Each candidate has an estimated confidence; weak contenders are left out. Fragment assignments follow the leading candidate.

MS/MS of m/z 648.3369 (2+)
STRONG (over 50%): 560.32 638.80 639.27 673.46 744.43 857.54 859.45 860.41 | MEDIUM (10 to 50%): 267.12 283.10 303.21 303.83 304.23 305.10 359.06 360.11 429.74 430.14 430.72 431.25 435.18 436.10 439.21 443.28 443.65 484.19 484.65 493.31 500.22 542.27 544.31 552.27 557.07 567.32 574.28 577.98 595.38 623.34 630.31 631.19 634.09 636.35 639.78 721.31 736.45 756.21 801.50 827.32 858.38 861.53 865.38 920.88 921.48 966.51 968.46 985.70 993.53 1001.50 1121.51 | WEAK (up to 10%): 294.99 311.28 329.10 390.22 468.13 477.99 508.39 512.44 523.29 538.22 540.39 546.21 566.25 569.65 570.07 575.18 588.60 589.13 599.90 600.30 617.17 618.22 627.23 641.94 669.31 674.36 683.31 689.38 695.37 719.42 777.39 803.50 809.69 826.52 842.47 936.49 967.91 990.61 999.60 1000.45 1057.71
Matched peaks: 303.21 y2 | 431.25 y3 | 560.32 y4 | 673.46 y5 | 744.43 y6 | 857.54 y7 | 985.70 y8 | 493.31 y8²⁺ | 311.28 b2 | 439.21 b3 | 552.27 b4 | 623.34 b5 | 736.45 b6 | 865.38 b7 | 993.53 b8 | 1121.51 b9 | 542.27 y4-H2O | 719.42 b6-NH3 | 283.10 a2 | 639.27 parent-H2O²⁺ | 674.36 y5 iso1 | 858.38 y7 iso1
Putative peptide: FYQLALEQQR
Probability: 99%
Formula: C59H90N16O17 | Precursor error: -6.0 ppm | Matched intensity: 40% | Bonds covered: 8 of 9 | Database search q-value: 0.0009 | Protein match: Bile salt export pump (AB1Y20_022868, A0AB34JDX3) | Position in protein: 680-689 | Taxon: Prymnesium parvum | Measured neutral mass: 1294.659 Da | Stretches of unproven order: F1-Y2

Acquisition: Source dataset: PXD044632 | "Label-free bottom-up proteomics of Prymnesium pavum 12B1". The sample derives from Prymnesium parvum. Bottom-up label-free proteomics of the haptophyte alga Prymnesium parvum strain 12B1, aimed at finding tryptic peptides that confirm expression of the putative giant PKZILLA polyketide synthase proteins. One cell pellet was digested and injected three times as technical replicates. Sample conditions: strain: 12B1; material: lyophilized cell pellet; extract: tryptic peptides (urea/SDS lysate). Enzymatic digestion was performed using trypsin. Fragment spectra were generated by CID and measured on Orbitrap Fusion. Fragments were measured at unit resolution, so match them within 0.5 m/z.